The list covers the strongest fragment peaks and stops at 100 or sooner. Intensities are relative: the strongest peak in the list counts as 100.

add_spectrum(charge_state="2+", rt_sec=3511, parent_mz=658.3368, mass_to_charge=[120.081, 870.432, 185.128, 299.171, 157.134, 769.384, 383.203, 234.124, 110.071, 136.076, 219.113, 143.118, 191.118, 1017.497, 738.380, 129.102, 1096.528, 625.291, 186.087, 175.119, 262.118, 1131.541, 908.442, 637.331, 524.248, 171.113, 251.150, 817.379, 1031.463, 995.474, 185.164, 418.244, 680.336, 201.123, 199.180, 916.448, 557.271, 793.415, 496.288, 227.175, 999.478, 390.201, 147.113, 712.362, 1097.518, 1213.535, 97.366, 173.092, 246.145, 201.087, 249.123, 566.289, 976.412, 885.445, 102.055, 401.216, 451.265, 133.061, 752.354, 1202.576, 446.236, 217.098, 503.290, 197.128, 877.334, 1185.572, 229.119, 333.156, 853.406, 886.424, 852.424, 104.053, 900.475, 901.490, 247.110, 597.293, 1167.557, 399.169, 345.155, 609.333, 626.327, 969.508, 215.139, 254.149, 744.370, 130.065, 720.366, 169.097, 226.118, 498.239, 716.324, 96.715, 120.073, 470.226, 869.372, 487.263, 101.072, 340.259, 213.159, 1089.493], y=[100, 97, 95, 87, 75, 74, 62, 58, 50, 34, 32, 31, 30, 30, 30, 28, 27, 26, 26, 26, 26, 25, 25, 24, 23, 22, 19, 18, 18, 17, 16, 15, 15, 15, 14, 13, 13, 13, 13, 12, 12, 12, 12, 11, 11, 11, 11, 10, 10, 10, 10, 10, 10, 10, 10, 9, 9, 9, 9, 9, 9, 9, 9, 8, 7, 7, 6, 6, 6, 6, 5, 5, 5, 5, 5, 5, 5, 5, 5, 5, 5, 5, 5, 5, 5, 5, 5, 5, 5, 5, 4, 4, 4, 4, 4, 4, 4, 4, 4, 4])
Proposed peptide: LANFTGSELHLN
Confidence: secure, 99%
Modified residues: none | Monoisotopic mass: 1314.6568 Da | Explained intensity: 55% | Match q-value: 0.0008 | Source protein: Small ribosomal subunit protein uS3 (rpsC, A1B033) | Position in protein: 91-102 | Taxon: Paracoccus denitrificans
Ions assigned: immonium E (102.06); immonium H (110.07); immonium F (120.08); y1 (133.06); a2 (157.13); b2 (185.13); internal-AN (186.09); y2-NH3 (229.12); internal-NF-CO (234.12); y2 (246.15); internal-FT (249.12); internal-LH (251.15); internal-NF (262.12); b3 (299.17); internal-ANF (333.16); y3 (383.20); a4 (418.24); b4 (446.24); y4 (496.29); y10-H2O²⁺ (557.27); y6 (712.36); y7-NH3 (752.35); y7 (769.38); y8-H2O (852.42); y8-NH3 (853.41); y8 (870.43); b9-NH3 (916.45); y9 (1017.50); y10 (1131.54); y11 (1202.58)

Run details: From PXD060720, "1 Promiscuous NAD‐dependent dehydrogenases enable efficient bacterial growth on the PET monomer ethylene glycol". Origin (species): Paracoccus denitrificans SD1. The study asks which enzymes let Paracoccus denitrificans grow on the PET monomer ethylene glycol. Label-free whole-cell proteomics compared cells grown on ethylene glycol with cells grown on glyoxylate, and also profiled laboratory-evolved strains grown on ethylene glycol. Sample conditions: material: cells. Digestion: trypsin. These are HCD spectra acquired on Orbitrap Exploris 480.